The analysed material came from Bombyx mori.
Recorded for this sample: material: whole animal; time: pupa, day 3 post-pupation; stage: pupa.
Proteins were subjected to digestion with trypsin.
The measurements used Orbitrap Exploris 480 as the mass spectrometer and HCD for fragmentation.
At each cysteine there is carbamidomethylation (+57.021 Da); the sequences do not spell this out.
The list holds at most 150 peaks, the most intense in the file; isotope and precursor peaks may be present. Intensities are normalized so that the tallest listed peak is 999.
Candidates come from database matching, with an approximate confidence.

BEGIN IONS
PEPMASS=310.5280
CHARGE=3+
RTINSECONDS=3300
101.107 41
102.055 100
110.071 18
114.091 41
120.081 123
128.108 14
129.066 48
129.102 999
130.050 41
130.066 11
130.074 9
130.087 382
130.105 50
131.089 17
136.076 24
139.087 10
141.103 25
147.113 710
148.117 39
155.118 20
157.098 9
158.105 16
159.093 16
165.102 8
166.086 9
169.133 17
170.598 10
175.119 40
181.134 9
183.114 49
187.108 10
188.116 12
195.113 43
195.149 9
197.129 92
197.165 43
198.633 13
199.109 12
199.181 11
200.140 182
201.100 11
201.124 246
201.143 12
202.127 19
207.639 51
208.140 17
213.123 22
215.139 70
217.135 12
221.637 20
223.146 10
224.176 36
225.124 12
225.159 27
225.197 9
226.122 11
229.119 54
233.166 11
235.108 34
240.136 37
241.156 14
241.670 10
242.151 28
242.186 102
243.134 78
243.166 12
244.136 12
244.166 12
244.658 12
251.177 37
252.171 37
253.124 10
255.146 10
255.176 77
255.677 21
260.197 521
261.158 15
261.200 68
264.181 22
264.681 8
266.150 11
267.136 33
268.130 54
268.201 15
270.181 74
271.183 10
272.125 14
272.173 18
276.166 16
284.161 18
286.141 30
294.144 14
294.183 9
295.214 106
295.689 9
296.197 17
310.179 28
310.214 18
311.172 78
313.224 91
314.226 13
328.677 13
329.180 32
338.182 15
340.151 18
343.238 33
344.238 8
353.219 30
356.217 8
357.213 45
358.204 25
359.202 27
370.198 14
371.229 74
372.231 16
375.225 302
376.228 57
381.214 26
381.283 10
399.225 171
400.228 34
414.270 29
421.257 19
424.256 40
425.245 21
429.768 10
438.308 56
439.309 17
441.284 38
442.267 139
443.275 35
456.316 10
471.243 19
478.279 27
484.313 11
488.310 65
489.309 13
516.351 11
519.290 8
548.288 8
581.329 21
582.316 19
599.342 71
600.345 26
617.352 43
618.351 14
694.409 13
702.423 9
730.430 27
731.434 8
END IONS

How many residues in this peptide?
The peptide is 8 residues long.

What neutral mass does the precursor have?
Result 928.562 Da; calc: (m/z − 1.00728) × 3.

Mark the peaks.
immonium K 101.11, immonium E 102.06, y1-H2O 129.10, y1-NH3 130.09, y1-NH3 13C 131.09, y1 147.11, y1 13C 148.12, b2-NH3 183.11, y3++ 188.12, b2 200.14, internal ID-CO 201.12, b2 13C 201.14, internal ID-CO 13C 202.13, b4-NH3++ 213.12, internal LE-CO 215.14, b4++ 221.64, internal LE-H2O 225.12, internal ID 229.12, y2-H2O 242.19, internal LE 243.13, internal LE 13C 244.14, y4++ 244.66, y2 260.20, y2 13C 261.20, b3-H2O 295.21, b3-NH3 296.20, b3 313.22, b3 13C 314.23, internal KLE-H2O 353.22, internal LEI 356.22, y3-H2O 357.21, internal KLE 371.23, internal KLE 13C 372.23, y3 375.23, y3 13C 376.23, a4 414.27, y7-NH3++ 421.26, b4-H2O 424.26, b4-NH3 425.25, y7++ 429.77, b4 442.27, b4 13C 443.28, internal LEID 471.24, internal KLEI 484.31, y4 488.31, y4 13C 489.31, y5-H2O 599.34, y5-H2O 13C 600.35, y5 617.35, y5 13C 618.35, y6 730.43, y6 13C 731.43

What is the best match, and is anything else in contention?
{"AKLEIDLK": 0.99}

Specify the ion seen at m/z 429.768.
mz=429.768; ion=y7++; description=the last 7 residues (KLEIDLK), charge 2+

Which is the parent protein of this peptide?
Lamin Dm0 (101743323, A0A8R1WPW6), residues 129 to 136.